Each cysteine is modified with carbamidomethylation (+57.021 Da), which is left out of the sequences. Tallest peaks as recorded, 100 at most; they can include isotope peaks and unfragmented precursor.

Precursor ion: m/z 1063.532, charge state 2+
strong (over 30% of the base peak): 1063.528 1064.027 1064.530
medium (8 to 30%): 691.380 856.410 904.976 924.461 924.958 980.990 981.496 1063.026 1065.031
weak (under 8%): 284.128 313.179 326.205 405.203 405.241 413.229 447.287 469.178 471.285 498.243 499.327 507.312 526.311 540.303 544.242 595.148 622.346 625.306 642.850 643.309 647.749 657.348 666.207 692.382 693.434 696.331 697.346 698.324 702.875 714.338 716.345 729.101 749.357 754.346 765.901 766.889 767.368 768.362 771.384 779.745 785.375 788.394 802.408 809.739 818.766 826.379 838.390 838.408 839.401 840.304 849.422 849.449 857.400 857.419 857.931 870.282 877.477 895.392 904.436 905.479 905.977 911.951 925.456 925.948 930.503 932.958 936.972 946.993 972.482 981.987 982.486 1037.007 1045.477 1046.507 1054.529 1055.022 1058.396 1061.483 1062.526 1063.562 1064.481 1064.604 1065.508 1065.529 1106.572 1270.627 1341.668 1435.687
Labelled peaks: 691.38 (y6), 1270.63 (y12), 1341.67 (y13), 904.98 (y18²⁺), 544.24 (b5), 643.31 (b6), 714.34 (b7), 785.38 (b8), 856.41 (b9), 1435.69 (b15), 766.89 (b16²⁺), 924.46 (b19²⁺), 980.99 (b20²⁺), 946.99 (y19-NH3²⁺), 625.31 (b6-H2O), 696.33 (b7-H2O), 767.37 (b8-H2O), 838.39 (b9-H2O), 972.48 (b20-NH3²⁺), 1054.53 (precursor-H2O²⁺), 1055.02 (precursor-NH3²⁺), 284.13 (int. PDA), 692.38 (y6+i), 768.36 (b8-H2O+i), 839.40 (b9-H2O+i), 857.40 (b9+i), 857.42 (b9+i), 905.48 (y18²⁺+i), 905.98 (y18²⁺+2i), 924.96 (b19²⁺+i), 925.46 (b19²⁺+2i), 925.95 (b19²⁺+3i), 981.50 (b20²⁺+i), 981.99 (b20²⁺+2i), 982.49 (b20²⁺+3i)
Candidate: ESTPEVAAAPKPDAAPSIDLF
Confidence: 99%
PTMs: none
Formula: C95H148N22O33
Calculated monoisotopic mass: 2125.0579 Da
Explained intensity: 32%
Bond coverage: 10 of 20
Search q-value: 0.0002
Source protein: Clathrin coat assembly protein AP180 (SNAP91, O60641)
Species: Homo sapiens

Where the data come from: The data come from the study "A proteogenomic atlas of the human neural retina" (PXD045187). Sample from Homo sapiens. Experimental condition: material: neural retina; clinical group: healthy (no visual impairment). The digesting enzyme was chymotrypsin. The spectra were recorded on timsTOF Pro 2.